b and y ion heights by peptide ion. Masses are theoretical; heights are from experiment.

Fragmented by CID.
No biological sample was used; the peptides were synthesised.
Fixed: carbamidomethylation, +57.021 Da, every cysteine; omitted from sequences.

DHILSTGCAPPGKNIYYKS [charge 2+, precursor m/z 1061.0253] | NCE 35
366.177=18 = b3
397.208=3 = y3
479.261=11 = b4
560.271=9 = y4
566.293=6 = b5
583.814=1 = y10^2
667.341=4 = b6
673.356=6 = y5
724.362=5 = b7
778.382=1 = y14^2
781.393=7 = b15^2
787.398=12 = y6
821.898=3 = y15^2
862.925=18 = b16^2
878.440=10 = y16^2
884.393=17 = b8
915.493=5 = y7
934.982=22 = y17^2
944.457=40 = b17^2
955.430=100 = b9
972.515=9 = y8
1003.512=88 = y18^2
1008.504=49 = b18^2
1052.483=7 = b10
1069.568=4 = y9
1149.536=6 = b11
1166.620=95 = y10
1206.557=3 = b12
1237.658=15 = y11
1334.652=12 = b13
1397.688=7 = y12
1448.695=3 = b14
1454.710=18 = y13
1555.757=12 = y14
1561.779=20 = b15
1642.789=20 = y15
1724.842=15 = b16
1755.873=12 = y16
1868.958=2 = y17
1887.906=7 = b17

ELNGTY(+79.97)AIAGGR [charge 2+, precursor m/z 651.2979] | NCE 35
232.140=7 = y2
243.134=3 = b2
289.162=58 = y3
357.177=5 = b3
360.199=100 = y4
414.198=10 = b4
444.702=2 = y8^2
473.283=32 = y5
515.246=4 = b5
530.235=77 = y10^2
544.320=34 = y6
586.777=13 = y11^2
758.276=5 = b6
787.350=44 = y7
829.313=3 = b7
888.398=17 = y8
942.397=13 = b8
945.419=35 = y9
1013.434=14 = b9
1059.462=12 = y10
1070.455=2 = b10
1127.477=3 = b11
1172.546=2 = y11

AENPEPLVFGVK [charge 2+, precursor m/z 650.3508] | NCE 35
201.087=5 = b2
303.203=2 = y3
315.130=18 = b3
450.271=11 = y4
493.289=9 = y9^2
541.225=8 = b5
549.340=2 = y5
550.311=100 = y10^2
614.832=1 = y11^2
759.476=19 = y7
850.430=8 = b8
888.519=4 = y8
985.572=81 = y9
997.499=2 = b9
1099.615=8 = y10
1153.589=3 = b11

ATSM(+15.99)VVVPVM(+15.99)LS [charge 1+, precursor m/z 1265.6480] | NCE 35
366.169=1 = y3
562.291=100 = y5
605.296=5 = b6
661.359=24 = y6
704.365=31 = b7
760.427=6 = y7
801.417=4 = b8
859.496=2 = y8
900.486=15 = b9
1047.521=14 = b10
1093.563=3 = y10
1160.605=32 = b11